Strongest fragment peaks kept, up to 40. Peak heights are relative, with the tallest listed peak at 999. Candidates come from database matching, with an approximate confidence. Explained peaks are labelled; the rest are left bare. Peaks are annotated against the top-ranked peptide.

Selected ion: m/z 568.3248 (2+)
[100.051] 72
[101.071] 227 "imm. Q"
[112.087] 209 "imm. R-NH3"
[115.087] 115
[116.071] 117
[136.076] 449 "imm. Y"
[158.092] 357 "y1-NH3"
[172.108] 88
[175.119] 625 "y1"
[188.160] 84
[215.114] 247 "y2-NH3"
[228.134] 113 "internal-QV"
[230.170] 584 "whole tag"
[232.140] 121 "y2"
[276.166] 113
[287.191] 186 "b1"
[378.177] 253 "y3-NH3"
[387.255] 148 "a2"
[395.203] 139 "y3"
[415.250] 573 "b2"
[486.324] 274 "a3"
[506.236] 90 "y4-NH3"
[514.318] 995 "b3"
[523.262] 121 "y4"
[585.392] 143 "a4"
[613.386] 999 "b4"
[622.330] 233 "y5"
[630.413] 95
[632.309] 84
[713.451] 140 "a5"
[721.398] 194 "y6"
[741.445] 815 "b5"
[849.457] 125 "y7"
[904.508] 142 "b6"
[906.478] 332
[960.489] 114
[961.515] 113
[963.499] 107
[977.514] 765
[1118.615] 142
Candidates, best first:
1. [+229.1629]-GQVVQYGR, near certain, 99%
Molecular formula: C47[13C]4H83N14[15N]O14
Precursor mass error: +0.2 ppm
Backbone bonds with an ion: 7 of 7
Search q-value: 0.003
Protein: DNA-directed RNA polymerase subunit beta (rpoB, Q932F8)
Organism: Staphylococcus aureus
Neutral mass: 1134.635 Da
Specificity: one end was not made by the enzyme
Residues the ladder does not order: none

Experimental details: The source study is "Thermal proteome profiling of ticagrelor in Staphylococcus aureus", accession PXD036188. In terms of species, the sample is from Staphylococcus aureus. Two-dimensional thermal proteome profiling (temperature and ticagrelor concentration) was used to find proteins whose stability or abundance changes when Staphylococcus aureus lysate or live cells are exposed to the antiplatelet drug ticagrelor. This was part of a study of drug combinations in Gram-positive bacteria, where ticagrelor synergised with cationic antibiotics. Sample details: tmt mix: ticagrelor doses and temperatures (2D thermal proteome profiling). Proteins were proteolysed with trypsin. Which instrument? Q Exactive.